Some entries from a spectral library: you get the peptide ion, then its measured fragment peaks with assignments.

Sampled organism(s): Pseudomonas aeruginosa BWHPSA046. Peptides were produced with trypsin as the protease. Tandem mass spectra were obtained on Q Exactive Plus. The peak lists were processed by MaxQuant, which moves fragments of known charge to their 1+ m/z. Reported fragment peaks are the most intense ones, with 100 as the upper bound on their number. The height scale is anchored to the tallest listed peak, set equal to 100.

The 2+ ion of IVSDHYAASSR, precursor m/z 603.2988
84.082 3
86.097 23 Imm-L/I
90.363 3
110.072 9 Imm-H
129.103 3
141.204 3
175.120 11 y1
185.165 21 a2
204.135 3
213.160 11 b2
223.404 3
224.140 5
230.114 3 int. AAS
232.141 3
246.155 8
252.134 7
300.191 16 b3
303.204 7
327.166 4
396.192 8 y7²⁺
410.207 10
420.218 7 y4
427.229 7
432.210 14
453.246 8
481.240 23
488.216 4 y9-H2O²⁺
491.257 20 y5
498.267 7
537.741 3
560.307 21
575.310 18
585.301 5
586.282 67
594.292 9 prec-H2O²⁺
654.321 18 y6
791.376 10 y7
930.666 3
993.435 69 y9
1092.508 28 y10
1157.227 4
1205.590 100 prec
1207.548 82
Confidence: 0.99

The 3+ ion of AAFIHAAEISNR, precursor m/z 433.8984
98.097 3
98.984 14
102.056 4 Imm-E
110.072 34 Imm-H
111.117 2
112.087 2 Imm-R-NH3
113.071 2
115.087 49 a2
120.081 28 Imm-F
127.087 3
129.102 2
136.075 5
141.139 1
143.081 19 b2
143.118 33
157.134 2
158.093 4 y1-NH3
166.061 4
167.056 1
169.052 2
169.134 5
175.119 14 y1
181.109 3 int. HA-CO
183.113 14 int. IS-H2O
183.149 2
191.118 3 int. AF-CO
193.097 3
197.128 6
201.124 5 int. IS
208.953 3
209.103 12 int. HA
210.950 7
211.108 2
211.144 2
214.154 10
215.138 2
219.113 4 int. AF
223.155 2 int. IH-CO
233.165 10
242.150 3
246.156 2
249.099 1
251.150 6 int. IH
280.142 1 int. HAA
286.982 3
288.203 1
289.161 3 y2
290.149 1 b3
322.187 23 int. IHA
345.976 5
346.973 18
359.238 3
361.025 10
361.183 4
362.026 10
363.024 24
375.716 12
376.192 21 y3
398.218 15 int. FIH
415.034 23
417.033 15
419.724 4
438.223 2
440.225 4 y8-H2O²⁺
440.727 4
467.262 2
469.251 6
489.278 14 y4
522.265 3
540.292 9 b5
553.238 1
558.298 2
561.791 1
579.307 10 y10²⁺
606.318 2
611.327 4 b6
614.822 7 y11²⁺
618.319 12 y5
623.273 6
624.280 20
637.291 6
669.336 4
671.386 7
682.367 1 b7
689.357 39 y6
694.313 3
695.317 16
707.320 2
727.409 4
750.420 1
752.322 2
760.393 65 y7
768.436 34
856.445 2
856.453 13
865.427 4
897.451 100 y8
969.536 16
1010.533 8
1010.541 1 y9
Confidence: 0.99